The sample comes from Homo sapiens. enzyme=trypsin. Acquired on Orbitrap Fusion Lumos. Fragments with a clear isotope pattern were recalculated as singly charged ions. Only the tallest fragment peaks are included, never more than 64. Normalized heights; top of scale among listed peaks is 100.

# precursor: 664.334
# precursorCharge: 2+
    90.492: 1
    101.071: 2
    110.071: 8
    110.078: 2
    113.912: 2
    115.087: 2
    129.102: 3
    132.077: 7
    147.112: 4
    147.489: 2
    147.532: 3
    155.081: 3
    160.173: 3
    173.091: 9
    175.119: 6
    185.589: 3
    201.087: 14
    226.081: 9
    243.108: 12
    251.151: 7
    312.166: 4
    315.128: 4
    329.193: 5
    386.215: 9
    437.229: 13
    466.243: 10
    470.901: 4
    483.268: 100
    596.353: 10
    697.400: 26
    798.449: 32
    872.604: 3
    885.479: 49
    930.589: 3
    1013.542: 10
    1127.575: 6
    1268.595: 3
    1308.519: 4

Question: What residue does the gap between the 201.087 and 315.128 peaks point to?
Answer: Between the peaks lies a gap of 114.041, matching asparagine (N), for which the residue mass is 114.043.

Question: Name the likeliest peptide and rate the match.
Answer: AENQSTTLPGPGR
Est. probability: 99%
Lower-ranked matches: none in contention

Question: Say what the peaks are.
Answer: Imm-Q 101.07, internal PG 155.08, a2 173.09, y1 175.12, b2 201.09, internal NQ 243.11, y3-NH3 312.17, b3 315.13, y3 329.19, y4 386.22, y5-NH3 466.24, y5 483.27, y6 596.35, y7 697.40, y8 798.45, y9 885.48, y10 1013.54, y11 1127.58

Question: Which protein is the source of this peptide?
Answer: Highly divergent homeobox (HDX, Q7Z353), residues 335 to 347.

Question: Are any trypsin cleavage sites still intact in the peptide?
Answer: No site was missed.